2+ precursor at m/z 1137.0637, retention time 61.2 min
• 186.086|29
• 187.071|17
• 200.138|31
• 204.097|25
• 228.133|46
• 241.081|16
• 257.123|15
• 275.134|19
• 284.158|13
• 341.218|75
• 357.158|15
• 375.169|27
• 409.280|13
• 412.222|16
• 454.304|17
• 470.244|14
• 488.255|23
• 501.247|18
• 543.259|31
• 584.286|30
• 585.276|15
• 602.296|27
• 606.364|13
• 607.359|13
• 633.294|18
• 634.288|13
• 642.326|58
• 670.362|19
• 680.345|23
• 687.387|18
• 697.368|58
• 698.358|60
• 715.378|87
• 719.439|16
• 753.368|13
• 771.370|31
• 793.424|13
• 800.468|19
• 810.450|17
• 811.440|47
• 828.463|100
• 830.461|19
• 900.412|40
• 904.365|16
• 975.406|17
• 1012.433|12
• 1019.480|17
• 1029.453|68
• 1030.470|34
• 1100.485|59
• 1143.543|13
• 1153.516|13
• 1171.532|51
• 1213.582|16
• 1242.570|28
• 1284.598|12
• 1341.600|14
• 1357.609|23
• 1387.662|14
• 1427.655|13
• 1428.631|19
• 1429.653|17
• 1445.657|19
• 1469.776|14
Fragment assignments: 204.097 (y2 +NA); 275.134 (y3 +A); 1445.657 (y14); 228.133 (b2 +NL); 341.218 (b3 +I); 501.247 (b4 +C(cam)); 602.296 (b5 +T); 715.378 (b6 +L); 828.463 (b7 +L); 1469.776 (b13); 186.086 (y2-H2O); 187.071 (y2-NH3); 257.123 (y3-H2O); 1427.655 (y14-H2O); 1428.631 (y14-NH3); 584.286 (b5-H2O); 585.276 (b5-NH3); 697.368 (b6-H2O); 698.358 (b6-NH3); 810.450 (b7-H2O); 811.440 (b7-NH3); 200.138 (a2); 687.387 (a6); 800.468 (a7); 284.158 (int. PVS); 357.158 (int. IC(cam)T-H2O); 375.169 (int. IC(cam)T); 488.255 (int. LIC(cam)T); 543.259 (int. PVSQM); 642.326 (int. PVSQMV)
Candidates:
1. NLIC(cam)TLLPVSQMVEEEAAANA (confidence 90%)
PTMs: carbamidomethylation on C4
Calculated mass: 2272.1079 Da
Mass error: +2.2 ppm
Cleavages seen: 9 of 20
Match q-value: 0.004
Measured neutral mass: 2272.113 Da

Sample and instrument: The origin of the sample is Nicotiana benthamiana. The sample: material: leaf; treatment: biotin labelling; time: 30 min; extract: streptavidin enrichment of biotinylated proteins. Peptides were produced with trypsin as the protease. Instrument used: Q Exactive. Fragmentation used: HCD.